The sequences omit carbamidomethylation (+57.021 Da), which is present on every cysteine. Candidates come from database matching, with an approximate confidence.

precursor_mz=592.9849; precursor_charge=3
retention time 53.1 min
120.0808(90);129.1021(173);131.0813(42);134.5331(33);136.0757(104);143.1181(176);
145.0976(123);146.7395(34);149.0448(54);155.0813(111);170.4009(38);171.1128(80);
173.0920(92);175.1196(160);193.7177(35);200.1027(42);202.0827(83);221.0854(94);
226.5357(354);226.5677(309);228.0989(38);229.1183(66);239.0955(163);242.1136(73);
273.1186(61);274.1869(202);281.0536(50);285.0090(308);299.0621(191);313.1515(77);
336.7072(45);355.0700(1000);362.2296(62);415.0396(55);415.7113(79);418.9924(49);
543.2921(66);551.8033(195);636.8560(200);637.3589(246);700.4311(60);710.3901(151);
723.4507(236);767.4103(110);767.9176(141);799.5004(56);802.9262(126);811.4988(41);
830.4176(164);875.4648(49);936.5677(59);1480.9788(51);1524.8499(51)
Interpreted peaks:
175.1196 → y1 +R
551.8033 → y9++
636.8560 → y11++ +GL
710.3901 → y12++ +F
767.4103 → y13++ +N
802.9262 → y14++ +A
173.0920 → b2 +AT
543.2921 → y9-NH3++
155.0813 → b2-H2O
145.0976 → a2
120.0808 → F immonium
136.0757 → Y immonium
637.3589 → y11++ iso1
767.9176 → y13++ iso1
Shortlist:
1) ATANFGLPATRPIYER, probability 90%
Modifications: none
Chemical formula: C80H125N23O23
Backbone bonds with an ion: 6 of 15
Looks chimeric with: SNAQYNYHVVVIDVR (3+), giving b2 202.0827, b3 273.1186, y2 274.1869, y6 700.4311, y7 799.5004, y8 936.5677

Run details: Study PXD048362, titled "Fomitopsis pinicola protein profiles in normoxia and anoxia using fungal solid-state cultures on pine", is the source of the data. organism=Fomitopsis pinicola. The protease used was trypsin. Spectra were acquired on Orbitrap Exploris 480.